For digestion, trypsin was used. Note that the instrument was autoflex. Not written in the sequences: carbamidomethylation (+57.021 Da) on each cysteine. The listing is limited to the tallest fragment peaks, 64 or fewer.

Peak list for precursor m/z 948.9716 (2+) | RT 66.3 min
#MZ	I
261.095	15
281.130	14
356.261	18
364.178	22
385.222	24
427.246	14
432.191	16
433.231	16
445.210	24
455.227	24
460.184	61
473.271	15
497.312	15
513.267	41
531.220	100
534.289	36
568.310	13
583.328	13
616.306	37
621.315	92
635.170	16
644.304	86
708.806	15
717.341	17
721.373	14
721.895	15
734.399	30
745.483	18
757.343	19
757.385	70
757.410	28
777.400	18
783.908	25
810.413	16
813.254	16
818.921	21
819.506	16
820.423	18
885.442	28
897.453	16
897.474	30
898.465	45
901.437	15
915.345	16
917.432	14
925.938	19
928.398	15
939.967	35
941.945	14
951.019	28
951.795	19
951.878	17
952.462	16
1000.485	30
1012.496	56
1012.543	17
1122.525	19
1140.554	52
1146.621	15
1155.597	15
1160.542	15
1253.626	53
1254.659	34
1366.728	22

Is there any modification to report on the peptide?
No, none.

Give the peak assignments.
534.29 = y5, 621.32 = y6, 734.40 = y7, 897.47 = y8, 1012.50 = y9, 1140.55 = y10, 1253.63 = y11, 1366.73 = y12, 818.92 = y15^2, 261.10 = b2, 460.18 = b4, 531.22 = b5, 644.30 = b6, 757.39 = b7, 885.44 = b8, 1000.49 = b9, 1122.53 = y10-H2O, 810.41 = y15-NH3^2, 432.19 = a4, 616.31 = a6, 939.97 = precursor-H2O^2

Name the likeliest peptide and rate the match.
1. MEAQALLQDYISTQSAK (secure)

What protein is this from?
Alanyl-tRNA editing protein Aarsd1 (AARSD1, Q9BTE6), residues 395 to 411.

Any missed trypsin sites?
No missed cleavages.